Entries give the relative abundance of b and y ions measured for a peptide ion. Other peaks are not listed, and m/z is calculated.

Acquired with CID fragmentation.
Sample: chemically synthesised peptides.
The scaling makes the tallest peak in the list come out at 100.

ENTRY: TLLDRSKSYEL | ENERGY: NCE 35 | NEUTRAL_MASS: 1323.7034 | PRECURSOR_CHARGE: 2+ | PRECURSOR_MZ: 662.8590
#Mass, Height, label
215.139, 11, b2
261.145, 7, y2
300.179, 2, b5^2
320.171, 2, y5^2
328.223, 2, b3
363.687, 2, y6^2
407.743, 2, b7^2
424.208, 7, y3
441.738, 7, y7^2
443.250, 6, b4
451.259, 3, b8^2
499.251, 7, y8^2
511.240, 3, y4
532.790, 11, b9^2
555.793, 37, y9^2
597.312, 100, b10^2
599.351, 22, b5
612.335, 8, y10^2
639.335, 48, y5
686.383, 5, b6
726.367, 4, y6
814.478, 39, b7
882.468, 17, y7
901.510, 15, b8
997.495, 11, y8
1064.573, 14, b9
1110.579, 20, y9
1193.616, 2, b10
1223.663, 1, y10

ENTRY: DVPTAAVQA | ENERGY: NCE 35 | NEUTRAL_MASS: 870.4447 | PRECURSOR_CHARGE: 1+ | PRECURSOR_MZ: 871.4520
#Mass, Height, label
312.155, 1, b3
317.182, 1, y3
388.219, 1, y4
413.203, 1, b4
459.256, 2, y5
484.240, 5, b5
555.277, 28, b6
560.304, 1, y6
654.346, 100, b7
657.357, 69, y7
756.425, 1, y8
782.404, 45, b8

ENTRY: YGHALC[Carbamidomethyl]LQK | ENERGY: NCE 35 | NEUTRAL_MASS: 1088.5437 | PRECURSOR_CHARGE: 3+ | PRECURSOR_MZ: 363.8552
#Mass, Height, label
138.089, 1, y2^2
147.113, 11, y1
179.579, 1, b3^2
194.631, 6, y3^2
215.098, 1, b4^2
221.092, 1, b2
271.640, 12, b5^2
274.647, 9, y4^2
275.171, 11, y2
331.189, 4, y5^2
351.655, 36, b6^2
358.151, 4, b3
388.255, 59, y3
408.197, 11, b7^2
429.188, 6, b4
435.237, 4, y7^2
463.747, 100, y8^2
472.226, 9, b8^2
542.272, 12, b5
548.286, 42, y4
661.370, 2, y5
702.303, 6, b6
732.407, 3, y6
815.387, 3, b7
926.488, 1, y8

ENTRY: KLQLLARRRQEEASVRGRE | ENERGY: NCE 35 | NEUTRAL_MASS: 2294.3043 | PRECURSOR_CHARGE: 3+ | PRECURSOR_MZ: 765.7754
#Mass, Height, label
242.168, 1, b4^2
242.186, 1, b2
259.146, 3, y4^2
304.162, 2, y2
352.196, 1, y6^2
361.183, 4, y3
370.245, 1, b3
387.714, 4, y7^2
412.279, 1, b7^2
483.329, 2, b4
490.330, 3, b8^2
516.757, 3, y9^2
517.284, 2, y4
568.380, 14, b9^2
616.353, 3, y5
632.410, 43, b10^2
658.837, 14, y11^2
667.450, 6, b6
696.931, 100, b11^2
761.452, 1, b12^2
774.422, 5, y7
814.938, 1, y13^2
823.551, 6, b7
840.487, 3, b14^2
850.457, 1, y14^2
890.021, 5, b15^2
903.464, 7, y8
963.541, 1, y16^2
968.072, 10, b16^2
979.652, 11, b8
996.582, 9, b17^2
1027.570, 2, y17^2
1032.507, 4, y9
1135.753, 2, b9
1160.565, 2, y10
1263.812, 1, b10
1316.667, 1, y11
1392.855, 1, b11

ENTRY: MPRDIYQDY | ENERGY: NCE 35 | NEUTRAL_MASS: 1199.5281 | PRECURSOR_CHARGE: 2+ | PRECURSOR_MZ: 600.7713
#Mass, Height, label
182.081, 6, y1
229.101, 1, b2
297.108, 22, y2
307.160, 1, b5^2
385.202, 3, b3
388.692, 3, b6^2
425.167, 7, y3
452.721, 5, b7^2
500.229, 5, b4
510.234, 100, b8^2
535.251, 7, y8^2
588.230, 7, y4
613.313, 13, b5
701.314, 1, y5
776.376, 27, b6
816.341, 1, y6
904.435, 49, b7
972.442, 1, y7
1019.461, 18, b8
1069.495, 3, y8

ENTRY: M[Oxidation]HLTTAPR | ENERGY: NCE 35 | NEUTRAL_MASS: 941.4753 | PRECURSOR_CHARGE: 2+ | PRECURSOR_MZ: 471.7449
#Mass, Height, label
175.119, 13, y1
250.120, 1, b4^2
272.172, 22, y2
273.156, 3, y5^2
285.102, 57, b2
336.163, 2, b6^2
343.209, 16, y3
398.186, 62, b3
398.227, 62, y7^2
444.257, 54, y4
499.233, 12, b4
545.304, 98, y5
600.281, 8, b5
658.388, 100, y6
671.318, 8, b6
768.371, 5, b7
795.447, 6, y7

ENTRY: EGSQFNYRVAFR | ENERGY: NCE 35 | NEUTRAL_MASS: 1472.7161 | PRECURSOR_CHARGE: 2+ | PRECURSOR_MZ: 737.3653
#Mass, Height, label
274.103, 1, b3
322.187, 4, y2
393.224, 5, y3
402.162, 1, b4
406.232, 1, y6^2
463.254, 2, y7^2
491.723, 1, b8^2
492.293, 10, y4
536.788, 2, y8^2
541.257, 1, b9^2
549.230, 2, b5
576.775, 1, b10^2
600.817, 3, y9^2
644.333, 5, y10^2
648.394, 3, y5
650.309, 3, b11^2
663.273, 4, b6
672.844, 100, y11^2
811.457, 3, y6
826.337, 1, b7
925.500, 3, y7
982.438, 5, b8
1072.569, 1, y8
1081.506, 4, b9
1152.543, 6, b10
1200.627, 1, y9
1287.659, 1, y10
1299.612, 16, b11
1344.681, 1, y11

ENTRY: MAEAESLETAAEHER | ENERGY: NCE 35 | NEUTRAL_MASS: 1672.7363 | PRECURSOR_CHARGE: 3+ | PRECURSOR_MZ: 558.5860
#Mass, Height, label
175.119, 4, y1
203.085, 6, b2
221.114, 1, y3^2
285.635, 1, y4^2
304.162, 1, y2
321.154, 1, y5^2
332.127, 4, b3
356.672, 1, y6^2
403.165, 2, b4
407.196, 2, y7^2
441.220, 1, y3
471.717, 3, y8^2
528.259, 3, y9^2
532.207, 2, b5
570.263, 1, y4
571.775, 10, y10^2
619.239, 1, b6
636.297, 16, y11^2
641.300, 2, y5
671.815, 33, y12^2
685.798, 1, b13^2
712.337, 1, y6
732.323, 1, b7
736.337, 100, y13^2
750.320, 1, b14^2
771.855, 65, y14^2
813.385, 1, y7
861.366, 1, b8
942.428, 1, y8
962.414, 1, b9
1033.451, 1, b10
1055.512, 1, y9
1104.488, 1, b11
1142.544, 1, y10
1233.530, 1, b12

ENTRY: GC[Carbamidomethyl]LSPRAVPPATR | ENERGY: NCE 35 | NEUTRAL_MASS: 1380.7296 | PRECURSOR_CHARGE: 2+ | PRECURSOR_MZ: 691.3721
#Mass, Height, label
218.059, 7, b2
276.167, 7, y2
320.692, 2, y6^2
331.143, 8, b3
336.168, 1, b6^2
347.204, 3, y3
356.211, 4, y7^2
418.175, 5, b4
421.221, 3, b8^2
434.262, 1, y8^2
444.257, 11, y4
469.747, 8, b9^2
482.788, 25, y9^2
515.228, 2, b5
518.274, 6, b10^2
526.304, 10, y10^2
541.309, 100, y5
553.792, 4, b11^2
582.846, 18, y11^2
604.316, 7, b12^2
640.378, 26, y6
662.861, 3, y12^2
671.329, 21, b6
711.415, 29, y7
742.366, 14, b7
841.435, 98, b8
867.516, 2, y8
938.488, 11, b9
964.569, 2, y9
1035.540, 13, b10
1051.601, 1, y10
1106.578, 22, b11
1164.685, 7, y11
1207.625, 33, b12

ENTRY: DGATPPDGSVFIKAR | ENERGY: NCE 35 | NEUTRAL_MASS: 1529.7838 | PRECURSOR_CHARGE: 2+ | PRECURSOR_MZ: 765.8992
#Mass, Height, label
244.093, 1, b3
246.156, 1, y2
345.140, 3, b4
374.251, 2, y3
442.193, 1, b5
487.335, 1, y4
496.780, 1, y9^2
539.246, 1, b6
545.306, 6, y10^2
593.833, 100, y11^2
634.404, 4, y5
643.325, 1, b13^2
644.356, 13, y12^2
654.273, 5, b7
678.843, 1, b14^2
708.386, 35, y14^2
733.472, 3, y6
798.326, 1, b9
820.504, 1, y7
877.525, 15, y8
897.395, 1, b10
992.552, 2, y9
1044.463, 1, b11
1089.605, 9, y10
1157.547, 1, b12
1186.658, 24, y11
1285.642, 1, b13
1287.706, 1, y12
1356.679, 2, b14
1358.743, 1, y13

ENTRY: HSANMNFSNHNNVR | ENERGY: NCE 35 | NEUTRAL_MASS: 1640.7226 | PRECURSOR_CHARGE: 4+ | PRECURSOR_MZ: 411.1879
#Mass, Height, label
137.597, 1, y2^2
175.119, 6, y1
205.593, 3, b4^2
225.098, 7, b2
251.640, 1, y4^2
271.113, 6, b5^2
274.187, 2, y2
296.135, 9, b3
320.170, 13, y5^2
328.134, 17, b6^2
329.830, 6, y8^3
367.844, 8, y9^3
377.191, 44, y6^2
388.230, 5, y3
401.669, 33, b7^2
410.178, 1, b4
418.840, 1, b11^3
420.707, 51, y7^2
445.185, 2, b8^2
456.855, 1, b12^3
473.218, 2, y12^3
494.241, 100, y8^2
502.206, 12, b9^2
541.219, 10, b5
551.263, 50, y9^2
616.783, 3, y10^2
627.757, 1, b11^2
639.332, 1, y5
655.262, 7, b6
673.805, 1, y11^2
684.779, 2, b12^2
753.375, 1, y6
802.330, 1, b7
889.362, 1, b8

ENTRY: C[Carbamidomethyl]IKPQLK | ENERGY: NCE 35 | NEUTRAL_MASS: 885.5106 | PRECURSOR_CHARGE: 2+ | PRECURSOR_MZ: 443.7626
#Mass, Height, label
147.113, 20, y1
243.158, 6, y4^2
250.138, 3, b4^2
260.197, 16, y2
274.122, 21, b2
307.205, 6, y5^2
314.168, 5, b5^2
363.747, 9, y6^2
370.710, 11, b6^2
388.255, 100, y3
402.217, 7, b3
485.308, 69, y4
499.270, 7, b4
613.403, 76, y5
627.328, 20, b5
726.487, 3, y6
740.412, 67, b6